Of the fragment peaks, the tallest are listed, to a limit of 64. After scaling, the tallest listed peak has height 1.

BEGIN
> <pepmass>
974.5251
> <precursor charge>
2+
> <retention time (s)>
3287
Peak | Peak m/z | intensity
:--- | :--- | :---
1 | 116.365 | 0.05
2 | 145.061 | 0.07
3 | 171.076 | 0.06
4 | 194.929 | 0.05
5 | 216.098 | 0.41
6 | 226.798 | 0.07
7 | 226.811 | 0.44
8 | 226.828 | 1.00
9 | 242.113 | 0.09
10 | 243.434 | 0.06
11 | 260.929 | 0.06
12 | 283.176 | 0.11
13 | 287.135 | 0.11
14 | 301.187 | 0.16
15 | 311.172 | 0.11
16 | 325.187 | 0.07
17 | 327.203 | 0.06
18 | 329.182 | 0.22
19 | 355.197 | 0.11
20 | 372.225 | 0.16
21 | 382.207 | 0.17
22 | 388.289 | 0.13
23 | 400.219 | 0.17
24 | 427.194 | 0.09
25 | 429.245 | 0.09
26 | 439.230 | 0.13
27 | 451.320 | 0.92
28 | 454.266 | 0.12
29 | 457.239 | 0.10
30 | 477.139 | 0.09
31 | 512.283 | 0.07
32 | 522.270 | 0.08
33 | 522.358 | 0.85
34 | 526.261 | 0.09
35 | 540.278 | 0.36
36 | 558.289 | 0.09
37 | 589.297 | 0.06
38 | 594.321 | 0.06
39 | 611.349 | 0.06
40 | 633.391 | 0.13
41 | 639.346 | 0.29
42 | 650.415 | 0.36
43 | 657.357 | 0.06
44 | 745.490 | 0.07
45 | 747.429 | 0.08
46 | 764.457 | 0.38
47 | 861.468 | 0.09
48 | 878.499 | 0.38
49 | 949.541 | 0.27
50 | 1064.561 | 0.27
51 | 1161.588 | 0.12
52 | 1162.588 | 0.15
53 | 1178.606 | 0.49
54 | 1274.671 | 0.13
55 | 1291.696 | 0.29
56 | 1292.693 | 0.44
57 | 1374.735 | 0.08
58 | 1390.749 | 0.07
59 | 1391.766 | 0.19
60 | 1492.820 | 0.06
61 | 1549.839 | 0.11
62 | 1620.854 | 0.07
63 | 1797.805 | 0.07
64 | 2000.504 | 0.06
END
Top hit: SGALAGTVLNDANNQAK[+304.2071]
Posterior probability: 99%
Other contenders: none in contention
Monoisotopic mass: 1947.0346 Da
Matched intensity: 68%
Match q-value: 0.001
Measured neutral mass: 1947.036 Da
Order not fixed by the main ion series: S1-G2
Annotated peaks: y1 = 451.32, y2 = 522.36, y3 = 650.42, y4 = 764.46, y5 = 878.50, y6 = 949.54, y7 = 1064.56, y8 = 1178.61, y9 = 1291.70, y10 = 1390.75, b2 = 145.06, b3 = 216.10, b4 = 329.18, b5 = 400.22, b6 = 457.24, b7 = 558.29, b8 = 657.36, y3-NH3 = 633.39, y4-NH3 = 747.43, y5-NH3 = 861.47, y8-NH3 = 1161.59, y9-NH3 = 1274.67, b4-H2O = 311.17, b5-H2O = 382.21, b6-H2O = 439.23, b7-H2O = 540.28, b8-H2O = 639.35, a4 = 301.19, a5 = 372.23, a6 = 429.25, int(VLN) = 327.20, y8-NH3 13C = 1162.59, y9 13C = 1292.69

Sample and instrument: The protease used was trypsin. The mass spectrometer was Orbitrap Fusion Lumos.